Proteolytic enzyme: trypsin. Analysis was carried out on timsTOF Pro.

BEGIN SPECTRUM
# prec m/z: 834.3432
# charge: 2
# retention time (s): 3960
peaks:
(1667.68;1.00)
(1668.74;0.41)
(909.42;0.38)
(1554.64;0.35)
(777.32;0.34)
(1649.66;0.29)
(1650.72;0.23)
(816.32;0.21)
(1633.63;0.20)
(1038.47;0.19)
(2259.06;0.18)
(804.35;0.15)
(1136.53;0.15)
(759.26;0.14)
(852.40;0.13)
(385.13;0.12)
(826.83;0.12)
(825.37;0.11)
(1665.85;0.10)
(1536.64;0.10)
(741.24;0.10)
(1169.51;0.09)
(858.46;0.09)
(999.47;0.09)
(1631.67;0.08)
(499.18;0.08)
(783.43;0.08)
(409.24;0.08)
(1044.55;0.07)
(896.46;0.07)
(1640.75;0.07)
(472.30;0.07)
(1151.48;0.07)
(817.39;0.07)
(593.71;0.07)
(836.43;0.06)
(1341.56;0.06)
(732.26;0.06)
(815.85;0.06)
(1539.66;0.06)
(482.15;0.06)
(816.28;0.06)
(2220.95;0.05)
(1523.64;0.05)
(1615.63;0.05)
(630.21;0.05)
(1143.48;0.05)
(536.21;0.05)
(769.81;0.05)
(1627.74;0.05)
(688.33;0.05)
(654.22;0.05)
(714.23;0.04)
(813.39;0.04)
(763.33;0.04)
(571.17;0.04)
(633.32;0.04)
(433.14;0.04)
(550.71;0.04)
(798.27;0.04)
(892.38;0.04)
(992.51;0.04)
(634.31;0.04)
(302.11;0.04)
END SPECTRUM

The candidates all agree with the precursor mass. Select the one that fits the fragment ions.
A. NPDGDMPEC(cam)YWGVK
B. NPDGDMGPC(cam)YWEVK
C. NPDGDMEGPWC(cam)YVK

Option: C; peptide: NPDGDMEGPWC(cam)YVK. b and y ions with a match: 6 for A, 6 for B and 11 for C.

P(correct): 0.99
Peak labels:
1667.68	prec
909.42	y7
777.32	y13 2+
1038.47	y8
759.26	b7
852.40	y6
385.13	PDGD internal
741.24	b7-H2O
1169.51	y9
499.18	b5
409.24	y3
1151.48	y9-H2O
1341.56	y11
482.15	b5-NH3
816.28	b8
630.21	b6
433.14	GDME internal
798.27	b8-H2O